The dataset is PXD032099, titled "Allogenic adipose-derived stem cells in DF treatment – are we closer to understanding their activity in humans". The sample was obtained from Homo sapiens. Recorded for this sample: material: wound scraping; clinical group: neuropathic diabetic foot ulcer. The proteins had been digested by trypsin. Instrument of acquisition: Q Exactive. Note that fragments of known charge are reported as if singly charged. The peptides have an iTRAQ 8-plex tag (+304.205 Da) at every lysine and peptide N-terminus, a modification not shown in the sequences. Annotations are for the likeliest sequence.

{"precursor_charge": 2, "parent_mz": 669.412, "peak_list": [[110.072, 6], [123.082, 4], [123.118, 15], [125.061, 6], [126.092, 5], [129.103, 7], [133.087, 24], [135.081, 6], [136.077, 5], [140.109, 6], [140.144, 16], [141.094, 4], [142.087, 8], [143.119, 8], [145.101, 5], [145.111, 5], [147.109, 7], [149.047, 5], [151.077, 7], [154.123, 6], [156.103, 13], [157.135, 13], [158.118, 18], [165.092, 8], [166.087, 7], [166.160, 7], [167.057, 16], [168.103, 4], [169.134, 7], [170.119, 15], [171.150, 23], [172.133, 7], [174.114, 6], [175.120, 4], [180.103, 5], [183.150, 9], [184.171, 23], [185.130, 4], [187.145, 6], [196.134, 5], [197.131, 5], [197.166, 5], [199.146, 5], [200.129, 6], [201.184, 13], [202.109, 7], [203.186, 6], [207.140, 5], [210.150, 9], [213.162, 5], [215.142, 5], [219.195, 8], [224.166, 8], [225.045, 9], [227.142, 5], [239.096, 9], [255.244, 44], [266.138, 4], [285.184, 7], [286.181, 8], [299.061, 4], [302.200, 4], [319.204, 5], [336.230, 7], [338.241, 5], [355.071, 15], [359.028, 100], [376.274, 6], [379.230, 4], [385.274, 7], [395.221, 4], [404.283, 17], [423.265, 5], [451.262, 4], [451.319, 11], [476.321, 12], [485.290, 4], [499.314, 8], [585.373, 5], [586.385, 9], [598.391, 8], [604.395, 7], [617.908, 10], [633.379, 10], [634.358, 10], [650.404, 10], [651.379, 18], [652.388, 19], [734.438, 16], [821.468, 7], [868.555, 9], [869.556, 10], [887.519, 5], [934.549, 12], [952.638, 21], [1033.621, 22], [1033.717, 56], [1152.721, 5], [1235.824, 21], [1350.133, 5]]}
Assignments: -
Best candidate: no reliable match
Observed mass: 1336.809 Da